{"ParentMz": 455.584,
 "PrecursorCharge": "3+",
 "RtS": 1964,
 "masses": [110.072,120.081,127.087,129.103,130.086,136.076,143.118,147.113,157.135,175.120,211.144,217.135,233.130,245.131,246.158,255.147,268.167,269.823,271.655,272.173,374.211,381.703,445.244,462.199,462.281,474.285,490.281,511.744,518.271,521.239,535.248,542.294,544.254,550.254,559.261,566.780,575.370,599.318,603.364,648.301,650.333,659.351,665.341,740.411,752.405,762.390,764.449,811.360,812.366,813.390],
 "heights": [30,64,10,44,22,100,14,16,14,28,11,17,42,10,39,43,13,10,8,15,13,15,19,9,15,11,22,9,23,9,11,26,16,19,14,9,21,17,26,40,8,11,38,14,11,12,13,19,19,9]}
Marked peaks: 136.076: immonium Y, 129.103: y1-H2O, 603.364: b5, 542.294: y6, 490.281: b4, 130.086: y1-NH3, 575.370: a5, 445.244: y5, 599.318: y7, 147.113: y1, 762.390: y8, 271.655: y6++
Top candidate: RGYLLYGPPGSGK
Confidence: 0.99
PTMs: none | Formula: C63H97N17O17 | Protein: Mitochondrial chaperone BCS1 (BCS1, P32839)

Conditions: The sample was taken from Saccharomyces cerevisiae. The sample: material: mitochondria; genotype: wild type; method: Orbitrap Exploris 480, DDA positive mode. Protein digestion was performed with trypsin. Tandem mass spectra were obtained by HCD.